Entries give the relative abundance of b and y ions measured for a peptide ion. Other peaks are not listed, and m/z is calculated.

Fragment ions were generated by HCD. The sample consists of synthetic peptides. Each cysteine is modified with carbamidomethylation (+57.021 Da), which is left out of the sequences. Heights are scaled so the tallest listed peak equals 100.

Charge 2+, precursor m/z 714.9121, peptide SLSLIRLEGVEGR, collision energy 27
1) 175.119 : 20 <y1>
2) 201.123 : 15 <b2>
3) 232.140 : 100 <y2>
4) 517.273 : 49 <y5>
5) 646.315 : 11 <y6>
6) 670.425 : 13 <b6>
7) 759.400 : 23 <y7>
8) 912.551 : 34 <b8>
9) 1068.641 : 14 <b10>
10) 1197.684 : 75 <b11>
11) 1254.705 : 11 <b12>

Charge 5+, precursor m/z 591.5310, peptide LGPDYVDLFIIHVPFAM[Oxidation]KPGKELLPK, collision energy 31
1) 147.113 : 16 <y1>
2) 171.113 : 16 <b2>
3) 244.166 : 74 <y2>
4) 268.166 : 6 <b3>
5) 357.250 : 6 <y3>
6) 364.239 : 22 <y6^2+>
7) 383.193 : 17 <b4>
8) 441.276 : 9 <y8^2+>
9) 491.283 : 29 <y13^3+>
10) 505.324 : 5 <y9^2+>
11) 546.256 : 67 <b5>
12) 569.992 : 30 <y15^3+>
13) 578.842 : 5 <y10^2+>
14) 607.687 : 27 <y16^3+>
15) 614.360 : 11 <y11^2+>
16) 645.381 : 51 <y17^3+>
17) 687.894 : 8 <y12^2+>
18) 694.404 : 79 <y18^3+>
19) 732.099 : 15 <y19^3+>
20) 736.421 : 100 <y13^2+>
21) 760.351 : 51 <b7>
22) 770.441 : 37 <y20^3+>
23) 785.955 : 29 <y14^2+>
24) 803.464 : 10 <y21^3+>
25) 854.484 : 28 <y15^2+>
26) 873.435 : 9 <b8>
27) 881.545 : 33 <y8>
28) 911.026 : 13 <y16^2+>
29) 967.568 : 6 <y17^2+>

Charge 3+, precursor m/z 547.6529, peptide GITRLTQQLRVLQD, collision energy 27
1) 134.045 : 26 <y1>
2) 171.113 : 9 <b2>
3) 262.103 : 8 <y2>
4) 272.160 : 1 <b3>
5) 321.700 : 3 <b6^2+>
6) 375.187 : 1 <y3>
7) 385.730 : 5 <b7^2+>
8) 428.262 : 3 <b4>
9) 449.759 : 5 <b8^2+>
10) 506.301 : 1 <b9^2+>
11) 541.346 : 3 <b5>
12) 584.352 : 14 <b10^2+>
13) 630.357 : 8 <y5>
14) 633.886 : 25 <b11^2+>
15) 642.393 : 7 <b6>
16) 685.399 : 1 <y11^2+>
17) 690.428 : 100 <b12^2+>
18) 735.923 : 28 <y12^2+>
19) 743.441 : 7 <y6>
20) 754.457 : 66 <b13^2+>
21) 770.452 : 6 <b7>
22) 871.500 : 7 <y7>
23) 898.510 : 4 <b8>
24) 999.558 : 1 <y8>

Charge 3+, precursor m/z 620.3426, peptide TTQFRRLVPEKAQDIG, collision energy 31
1) 189.123 : 22 <y2>
2) 203.103 : 3 <b2>
3) 395.720 : 8 <b6^2+>
4) 432.209 : 3 <y4>
5) 452.262 : 4 <b7^2+>
6) 501.796 : 36 <b8^2+>
7) 614.844 : 69 <b10^2+>
8) 678.891 : 32 <b11^2+>
9) 714.410 : 28 <b12^2+>
10) 764.933 : 10 <y13^2+>
11) 778.439 : 54 <b13^2+>
12) 828.963 : 4 <y14^2+>
13) 835.952 : 100 <b14^2+>
14) 857.436 : 10 <y8>

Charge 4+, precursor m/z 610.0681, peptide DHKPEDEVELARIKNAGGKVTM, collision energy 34
1) 150.058 : 20 <y1>
2) 251.106 : 71 <y2>
3) 253.093 : 100 <b2>
4) 304.145 : 4 <b5^2+>
5) 350.174 : 2 <y3>
6) 361.659 : 16 <b6^2+>
7) 381.188 : 23 <b3>
8) 426.180 : 23 <b7^2+>
9) 453.603 : 3 <y13^3+>
10) 473.900 : 2 <b12^3+>
11) 475.714 : 16 <b8^2+>
12) 496.617 : 4 <y14^3+>
13) 529.640 : 4 <y15^3+>
14) 535.291 : 3 <y5>
15) 540.236 : 9 <b9^2+>
16) 592.308 : 16 <b15^3+>
17) 592.312 : 16 <y6>
18) 607.283 : 8 <b5>
19) 623.358 : 25 <y12^2+>
20) 654.001 : 3 <b18^3+>
21) 654.010 : 3 <y18^3+>
22) 663.349 : 9 <y7>
23) 679.900 : 36 <y13^2+>
24) 686.361 : 30 <y19^3+>
25) 696.699 : 5 <b19^3+>
26) 710.347 : 2 <b12^2+>
27) 722.310 : 5 <b6>
28) 729.060 : 12 <y20^3+>
29) 729.722 : 7 <b20^3+>
30) 744.422 : 58 <y14^2+>
31) 763.405 : 2 <b21^3+>
32) 777.392 : 7 <y8>
33) 793.956 : 16 <y15^2+>
34) 830.936 : 3 <b14^2+>
35) 851.353 : 18 <b7>
36) 858.477 : 3 <y16^2+>
37) 905.487 : 2 <y9>
38) 915.991 : 6 <y17^2+>
39) 950.421 : 3 <b8>
40) 980.498 : 4 <b18^2+>
41) 980.512 : 4 <y18^2+>
42) 1029.038 : 2 <y19^2+>
43) 1079.464 : 3 <b9>

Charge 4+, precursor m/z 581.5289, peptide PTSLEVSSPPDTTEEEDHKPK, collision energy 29
1) 147.113 : 2 <y1>
2) 199.108 : 4 <b2>
3) 244.166 : 18 <y2>
4) 255.163 : 3 <y4^2+>
5) 286.140 : 4 <b3>
6) 372.261 : 3 <y3>
7) 399.224 : 9 <b4>
8) 475.888 : 4 <y12^3+>
9) 508.239 : 100 <y13^3+>
10) 509.319 : 9 <y4>
11) 528.266 : 58 <b5>
12) 537.250 : 6 <y14^3+>
13) 556.765 : 1 <y9^2+>
14) 607.288 : 5 <y10^2+>
15) 624.346 : 1 <y5>
16) 627.335 : 20 <b6>
17) 664.802 : 6 <y11^2+>
18) 713.328 : 74 <y12^2+>
19) 761.855 : 93 <y13^2+>
20) 801.399 : 4 <b8>
21) 805.371 : 20 <y14^2+>
22) 848.887 : 13 <y15^2+>
23) 882.432 : 1 <y7>
24) 898.421 : 2 <y16^2+>
25) 1425.649 : 2 <y12>